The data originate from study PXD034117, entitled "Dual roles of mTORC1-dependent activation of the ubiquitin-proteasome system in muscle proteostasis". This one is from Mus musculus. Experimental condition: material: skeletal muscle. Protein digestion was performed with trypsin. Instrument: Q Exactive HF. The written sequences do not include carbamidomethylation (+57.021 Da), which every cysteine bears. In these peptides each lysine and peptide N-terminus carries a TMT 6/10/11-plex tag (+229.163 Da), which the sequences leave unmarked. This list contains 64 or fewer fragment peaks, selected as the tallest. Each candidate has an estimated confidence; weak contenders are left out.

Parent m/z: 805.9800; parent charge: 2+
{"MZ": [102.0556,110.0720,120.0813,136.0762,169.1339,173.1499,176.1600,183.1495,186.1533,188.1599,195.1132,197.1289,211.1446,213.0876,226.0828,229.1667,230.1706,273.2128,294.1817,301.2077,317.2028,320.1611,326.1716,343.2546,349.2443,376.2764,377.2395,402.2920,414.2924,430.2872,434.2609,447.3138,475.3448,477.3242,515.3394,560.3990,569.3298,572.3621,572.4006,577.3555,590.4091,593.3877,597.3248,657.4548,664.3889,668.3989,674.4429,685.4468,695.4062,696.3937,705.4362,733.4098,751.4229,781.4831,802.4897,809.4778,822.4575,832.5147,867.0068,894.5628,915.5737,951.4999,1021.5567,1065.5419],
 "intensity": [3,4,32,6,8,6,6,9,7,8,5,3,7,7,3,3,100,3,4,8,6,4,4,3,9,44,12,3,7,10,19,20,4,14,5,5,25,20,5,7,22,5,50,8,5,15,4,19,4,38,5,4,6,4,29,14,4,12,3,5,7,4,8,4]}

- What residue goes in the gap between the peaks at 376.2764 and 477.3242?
  Observed 101.0478, residue mass 101.0477, matched to threonine (T).

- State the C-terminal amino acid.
  Lysine, K.

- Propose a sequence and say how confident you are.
  * FGYVLPDITK: 90%

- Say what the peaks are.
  {"120.0813": "F immonium", "136.0762": "Y immonium", "183.1495": "internal-LP-28", "211.1446": "internal-LP", "213.0876": "internal-PD", "230.1706": "tag ion", "320.1611": "internal-GYV", "326.1716": "internal-LPD", "349.2443": "a1", "376.2764": "y1", "377.2395": "b1", "434.2609": "b2", "477.3242": "y2", "569.3298": "a3", "572.4006": "y3-18", "590.4091": "y3", "597.3248": "b3", "668.3989": "a4", "696.3937": "b4", "705.4362": "y4", "781.4831": "a5", "802.4897": "y5", "809.4778": "b5", "915.5737": "y6", "1021.5567": "b7"}